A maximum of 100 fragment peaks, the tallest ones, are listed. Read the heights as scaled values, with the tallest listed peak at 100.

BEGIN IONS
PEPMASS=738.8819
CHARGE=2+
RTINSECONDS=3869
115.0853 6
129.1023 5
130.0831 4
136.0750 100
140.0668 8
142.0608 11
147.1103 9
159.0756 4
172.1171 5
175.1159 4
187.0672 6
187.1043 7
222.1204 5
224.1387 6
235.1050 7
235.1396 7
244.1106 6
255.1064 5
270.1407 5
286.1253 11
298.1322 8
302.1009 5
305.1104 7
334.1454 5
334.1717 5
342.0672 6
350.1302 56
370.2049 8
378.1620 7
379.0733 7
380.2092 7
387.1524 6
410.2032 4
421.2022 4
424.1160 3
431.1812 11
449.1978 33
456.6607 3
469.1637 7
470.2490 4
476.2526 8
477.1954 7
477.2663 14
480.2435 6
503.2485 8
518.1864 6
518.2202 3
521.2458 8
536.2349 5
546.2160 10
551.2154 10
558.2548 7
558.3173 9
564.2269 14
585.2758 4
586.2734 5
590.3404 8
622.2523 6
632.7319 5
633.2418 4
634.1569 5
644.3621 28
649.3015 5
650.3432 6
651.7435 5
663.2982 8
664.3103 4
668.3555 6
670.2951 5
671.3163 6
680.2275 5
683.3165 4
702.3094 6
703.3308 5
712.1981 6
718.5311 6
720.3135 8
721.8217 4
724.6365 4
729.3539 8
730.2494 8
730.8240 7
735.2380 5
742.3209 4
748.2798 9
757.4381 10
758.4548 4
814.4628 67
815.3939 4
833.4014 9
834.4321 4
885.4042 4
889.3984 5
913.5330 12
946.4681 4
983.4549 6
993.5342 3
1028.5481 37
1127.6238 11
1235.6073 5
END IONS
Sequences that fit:
1. DAYVDVGLPAETVK (confidence 0.99)
Modifications: none; Chemical formula: C66H105N15O23; Mass error: -1.0 ppm; Share of listed intensity explained: 51%; Cleavages seen: 8 of 13; Species: Haloferax mediterranei; Measured neutral mass: 1475.749 Da
Ions assigned:
129.1023	y1-H2O
130.0831	y1-NH3
136.0750	immonium Y
147.1103	y1
159.0756	a2
187.0672	b2
235.1050	internal AY
334.1717	internal AYV
350.1302	b3
378.1620	internal YVD
421.2022	a4
449.1978	b4
536.2349	a5
546.2160	b5-H2O
564.2269	b5
644.3621	y6
663.2982	b6
702.3094	b7-H2O
720.3135	b7
757.4381	y7
814.4628	y8
815.3939	b8-H2O
833.4014	b8
913.5330	y9
1028.5481	y10
1127.6238	y11

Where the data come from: The biological source of the sample is Haloferax mediterranei ATCC 33500. Experimental condition: strain: R-4 (ATCC 33500); material: membrane fraction (detergent micelles); genotype: wild type; treatment: anaerobic with 50 mM nitrate (denitrifying); time: 6 days anaerobic incubation; medium: 20% salt water with 0.5% yeast extract; extract: Triton X-100 solubilised membrane proteins; method: reversed-phase peptide LC, positive ESI QTOF, Auto MS/MS. Peptides were generated by digestion with trypsin. Fragmented using CID.